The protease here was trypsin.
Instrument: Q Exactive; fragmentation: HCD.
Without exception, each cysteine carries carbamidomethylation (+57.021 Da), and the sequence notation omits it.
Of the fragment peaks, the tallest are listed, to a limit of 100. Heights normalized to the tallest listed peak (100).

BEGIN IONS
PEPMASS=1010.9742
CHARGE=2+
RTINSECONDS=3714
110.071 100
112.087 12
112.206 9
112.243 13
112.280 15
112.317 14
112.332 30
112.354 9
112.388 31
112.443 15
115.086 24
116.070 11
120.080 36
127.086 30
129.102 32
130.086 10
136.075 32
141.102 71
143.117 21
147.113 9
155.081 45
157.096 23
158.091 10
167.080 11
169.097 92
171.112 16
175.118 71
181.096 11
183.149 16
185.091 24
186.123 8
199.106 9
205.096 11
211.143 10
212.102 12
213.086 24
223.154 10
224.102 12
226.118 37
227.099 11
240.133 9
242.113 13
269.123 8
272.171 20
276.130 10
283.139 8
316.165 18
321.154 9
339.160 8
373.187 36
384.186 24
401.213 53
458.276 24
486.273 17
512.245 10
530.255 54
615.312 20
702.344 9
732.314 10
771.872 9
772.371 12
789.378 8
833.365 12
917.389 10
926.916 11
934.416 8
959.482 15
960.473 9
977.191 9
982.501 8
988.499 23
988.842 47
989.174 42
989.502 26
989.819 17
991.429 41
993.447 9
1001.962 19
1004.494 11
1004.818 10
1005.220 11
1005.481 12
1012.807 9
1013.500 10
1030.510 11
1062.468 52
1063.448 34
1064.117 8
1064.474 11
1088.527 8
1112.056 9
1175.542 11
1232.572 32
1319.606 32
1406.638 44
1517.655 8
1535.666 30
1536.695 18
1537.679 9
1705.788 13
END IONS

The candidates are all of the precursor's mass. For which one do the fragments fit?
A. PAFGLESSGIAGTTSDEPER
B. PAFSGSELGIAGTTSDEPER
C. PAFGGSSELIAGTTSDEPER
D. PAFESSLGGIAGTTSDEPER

Candidate A, PAFGLESSGIAGTTSDEPER.

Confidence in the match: near certain
Identified fragments: imm R-NH3 at 112.09, imm F at 120.08, a2 at 141.10, GL-CO internal at 143.12, y1-NH3 at 158.09, b2 at 169.10, GL internal at 171.11, y1 at 175.12, FG internal at 205.10, b3 at 316.17, b4 at 373.19, y3-NH3 at 384.19, y3 at 401.21, a5 at 458.28, b5 at 486.27, y4-H2O at 512.25, y4 at 530.26, b6 at 615.31, b7 at 702.34, y6 at 732.31, b8 at 789.38, y7 at 833.37, y8-NH3 at 917.39, y8 at 934.42, b10 at 959.48, y9 at 991.43, precursor-H2O++ at 1001.96, b11 at 1030.51, y10 at 1062.47, y11 at 1175.54, y12 at 1232.57, y13 at 1319.61, y14 at 1406.64, y15-H2O at 1517.66, y15 at 1535.67, y17 at 1705.79